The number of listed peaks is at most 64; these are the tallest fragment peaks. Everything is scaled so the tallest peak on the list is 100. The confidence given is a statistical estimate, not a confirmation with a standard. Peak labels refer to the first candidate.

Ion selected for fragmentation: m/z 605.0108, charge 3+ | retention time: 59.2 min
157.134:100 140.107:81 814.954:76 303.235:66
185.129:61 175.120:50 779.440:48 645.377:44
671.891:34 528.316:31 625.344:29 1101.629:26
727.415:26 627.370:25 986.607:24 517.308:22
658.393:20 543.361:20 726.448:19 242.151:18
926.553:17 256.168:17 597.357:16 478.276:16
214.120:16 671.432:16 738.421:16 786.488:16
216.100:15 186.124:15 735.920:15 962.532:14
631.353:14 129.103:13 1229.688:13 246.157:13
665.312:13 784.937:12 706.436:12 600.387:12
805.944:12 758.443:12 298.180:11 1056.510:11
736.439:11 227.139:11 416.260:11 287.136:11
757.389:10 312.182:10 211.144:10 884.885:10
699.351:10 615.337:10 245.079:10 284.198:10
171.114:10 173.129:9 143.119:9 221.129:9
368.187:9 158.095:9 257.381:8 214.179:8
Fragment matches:
157.134 a(2)
814.954 y(14)++
185.129 b(2)
175.120 y(1)
779.440 y(13)++
671.891 y(11)++
1101.629 y(9)
727.415 y(12)-NH3++
986.607 y(8)
658.393 y(5)
543.361 y(4)
242.151 QL internal
256.168 b(3)
786.488 y(6)
216.100 SQ internal
735.920 y(12)++
1229.688 y(10)
246.157 y(2)
805.944 y(14)-H2O++
287.136 ASQ internal
158.095 y(1)-NH3
Matches:
  ALASQLQDSLKDLK(+56.03)AR, 0.85
  something else, 0.15
Chemical formula: C78H137N23O26; Precursor mass error: +0.0 ppm; Intensity explained: 46%; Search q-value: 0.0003; Protein's organism: Homo sapiens; Residues whose order the peaks leave open: A1-L2, S9-L10, L13-K14

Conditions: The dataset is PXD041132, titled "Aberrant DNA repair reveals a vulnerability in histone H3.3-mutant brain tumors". This sample is of Homo sapiens origin. Experimental condition: strain: U2OS; material: cells (histone gel bands from total extract). The digesting enzyme was trypsin. Mass spectrometer Q Exactive HF, fragmentation HCD.